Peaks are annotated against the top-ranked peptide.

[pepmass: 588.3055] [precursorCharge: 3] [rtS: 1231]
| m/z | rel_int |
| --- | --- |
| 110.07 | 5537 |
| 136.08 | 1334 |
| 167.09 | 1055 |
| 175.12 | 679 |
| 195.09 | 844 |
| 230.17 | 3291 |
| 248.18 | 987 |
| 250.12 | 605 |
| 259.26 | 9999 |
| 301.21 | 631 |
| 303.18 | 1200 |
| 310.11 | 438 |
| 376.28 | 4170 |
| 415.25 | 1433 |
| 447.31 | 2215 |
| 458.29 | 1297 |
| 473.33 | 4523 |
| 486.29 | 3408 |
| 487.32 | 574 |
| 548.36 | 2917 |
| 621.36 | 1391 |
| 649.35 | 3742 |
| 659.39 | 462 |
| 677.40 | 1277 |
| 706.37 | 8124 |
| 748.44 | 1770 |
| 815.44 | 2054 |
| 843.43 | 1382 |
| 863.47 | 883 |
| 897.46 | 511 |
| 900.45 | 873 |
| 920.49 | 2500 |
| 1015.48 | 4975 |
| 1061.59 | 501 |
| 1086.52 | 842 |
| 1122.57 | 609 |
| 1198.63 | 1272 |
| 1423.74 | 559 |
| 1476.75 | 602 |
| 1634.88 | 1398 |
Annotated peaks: [(376.28, "y1 +K(+229.16)"), (447.31, "y2 +A"), (548.36, "y3 +T"), (677.40, "y4 +E"), (748.44, "y5 +A"), (863.47, "y6 +D"), (920.49, "y7 +G"), (301.21, "b1 +(+229.16)-A"), (415.25, "b2 +N"), (486.29, "b3 +A"), (649.35, "b4 +Y"), (706.37, "b5 +G"), (843.43, "b6 +H"), (900.45, "b7 +G"), (1015.48, "b8 +D"), (1086.52, "b9 +A"), (659.39, "y4-18"), (458.29, "a3"), (621.36, "a4"), (815.44, "a6"), (167.09, "internal GH-28"), (195.09, "internal GH"), (310.11, "internal HGD"), (110.07, "immonium H"), (136.08, "immonium Y"), (230.17, "cleaved tag")]
Best match: (+229.16)-ANAYGHGDAETAK(+229.16)
Conf.: high, 90%
Elemental formula: C70[13C]8H121N19[15N]2O25; Mass error: -5.9 ppm; Bonds covered: 12 of 12; Protein: Alanine racemase 1 (alr1, P10725); Location: 42-54; Species: Bacillus subtilis; Precursor neutral mass: 1761.895 Da; Stretches of unproven order: none

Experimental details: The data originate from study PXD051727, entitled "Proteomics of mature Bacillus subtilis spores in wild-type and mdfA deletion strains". This one is from Bacillus subtilis PY79. Recorded for this sample: strain: PY79; material: mature spores; extract: high pH reversed-phase peptide fraction; fraction: 2. The protease used was trypsin. The instrument used was Orbitrap Fusion.